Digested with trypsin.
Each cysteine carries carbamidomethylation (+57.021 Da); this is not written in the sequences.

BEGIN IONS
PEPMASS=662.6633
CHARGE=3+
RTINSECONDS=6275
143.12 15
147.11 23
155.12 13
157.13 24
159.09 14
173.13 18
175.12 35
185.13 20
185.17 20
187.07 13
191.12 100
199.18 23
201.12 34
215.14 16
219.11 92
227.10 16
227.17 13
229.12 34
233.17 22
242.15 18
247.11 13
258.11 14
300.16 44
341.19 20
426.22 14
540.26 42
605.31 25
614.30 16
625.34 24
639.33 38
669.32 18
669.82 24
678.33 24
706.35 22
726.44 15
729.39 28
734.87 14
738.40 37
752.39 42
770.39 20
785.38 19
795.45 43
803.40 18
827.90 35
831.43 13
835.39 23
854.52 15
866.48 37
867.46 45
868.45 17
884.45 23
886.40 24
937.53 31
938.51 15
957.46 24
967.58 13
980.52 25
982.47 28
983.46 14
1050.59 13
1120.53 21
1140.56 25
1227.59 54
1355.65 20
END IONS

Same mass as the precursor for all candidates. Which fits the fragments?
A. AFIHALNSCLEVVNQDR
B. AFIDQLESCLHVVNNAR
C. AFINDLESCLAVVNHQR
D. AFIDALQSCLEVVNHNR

AFIDALQSCLEVVNHNR, labeled D.

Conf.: very likely
Fragment assignments:
int. AL-CO 157.13
y1 175.12
int. AL 185.13
int. DA 187.07
a2 191.12
int. ID-CO 201.12
b2 219.11
int. ID 229.12
int. LQ 242.15
int. IDA 300.16
y3 426.22
y4 540.26
y10++ 614.30
y5 639.33
y11-H2O++ 669.32
y11-NH3++ 669.82
y11++ 678.33
y12++ 734.87
y6 738.40
y13++ 770.39
y14++ 827.90
y7 867.46
y15++ 884.45
y8 980.52
y9 1140.56
y10 1227.59
y11 1355.65